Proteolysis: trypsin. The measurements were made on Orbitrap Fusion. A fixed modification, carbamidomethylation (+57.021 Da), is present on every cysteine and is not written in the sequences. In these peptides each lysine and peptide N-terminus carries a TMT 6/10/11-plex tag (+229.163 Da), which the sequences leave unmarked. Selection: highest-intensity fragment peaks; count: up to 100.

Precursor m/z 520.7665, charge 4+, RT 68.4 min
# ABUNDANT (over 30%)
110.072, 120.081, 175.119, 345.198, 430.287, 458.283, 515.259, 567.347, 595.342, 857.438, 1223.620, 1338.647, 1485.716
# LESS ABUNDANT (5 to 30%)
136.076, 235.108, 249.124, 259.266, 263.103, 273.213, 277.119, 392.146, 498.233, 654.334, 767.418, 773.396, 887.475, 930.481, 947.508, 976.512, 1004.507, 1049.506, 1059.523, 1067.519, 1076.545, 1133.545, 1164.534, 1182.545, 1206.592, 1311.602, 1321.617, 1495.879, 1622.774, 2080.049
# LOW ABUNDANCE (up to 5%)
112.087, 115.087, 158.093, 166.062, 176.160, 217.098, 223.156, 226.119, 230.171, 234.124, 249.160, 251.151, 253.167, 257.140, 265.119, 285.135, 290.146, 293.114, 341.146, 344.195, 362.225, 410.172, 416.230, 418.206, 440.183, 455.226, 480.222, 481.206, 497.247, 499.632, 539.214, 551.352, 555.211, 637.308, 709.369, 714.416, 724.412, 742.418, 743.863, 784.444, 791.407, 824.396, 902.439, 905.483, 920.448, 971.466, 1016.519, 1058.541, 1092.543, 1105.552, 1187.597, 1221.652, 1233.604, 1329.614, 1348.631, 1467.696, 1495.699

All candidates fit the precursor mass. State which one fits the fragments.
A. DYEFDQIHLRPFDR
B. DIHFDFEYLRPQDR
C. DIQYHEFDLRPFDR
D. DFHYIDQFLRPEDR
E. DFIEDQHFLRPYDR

DIHFDFEYLRPQDR (B). Per candidate, the matched b and y ions number 4 for A, 17 for B, 5 for C, 4 for D and 3 for E.

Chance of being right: 99%
Marked peaks: [(175.119, "y1 +R"), (290.146, "y2 +D"), (418.206, "y3 +Q"), (515.259, "y4 +P"), (784.444, "y6 +LR"), (947.508, "y7 +Y"), (1076.545, "y8 +E"), (1223.620, "y9 +F"), (1338.647, "y10 +D"), (1485.716, "y11 +F"), (1622.774, "y12 +H"), (345.198, "b1 +D"), (458.283, "b2 +I"), (595.342, "b3 +H"), (857.438, "b5 +FD"), (1004.507, "b6 +F"), (1133.545, "b7 +E"), (158.093, "y1-NH3"), (497.247, "y4-H2O"), (498.233, "y4-NH3"), (654.334, "y5-NH3"), (767.418, "y6-NH3"), (930.481, "y7-NH3"), (1058.541, "y8-H2O"), (1059.523, "y8-NH3"), (1206.592, "y9-NH3"), (1321.617, "y10-NH3"), (1467.696, "y11-H2O"), (430.287, "a2"), (567.347, "a3"), (976.512, "a6"), (1105.552, "a7"), (2080.049, "p"), (223.156, "internal IH-CO"), (226.119, "internal PQ"), (235.108, "internal FD-CO"), (249.124, "internal FE-CO"), (251.151, "internal IH"), (257.140, "internal HF-CO"), (263.103, "internal FD"), (265.119, "internal EY-CO"), (277.119, "internal FE"), (285.135, "internal HF"), (293.114, "internal EY"), (341.146, "internal PQD"), (392.146, "internal DFE"), (410.172, "internal FDF"), (440.183, "internal FEY"), (539.214, "internal FDFE"), (555.211, "internal DFEY"), (110.072, "Imm-H"), (112.087, "Imm-R-NH3"), (120.081, "Imm-F"), (136.076, "Imm-Y"), (230.171, "cleaved tag")]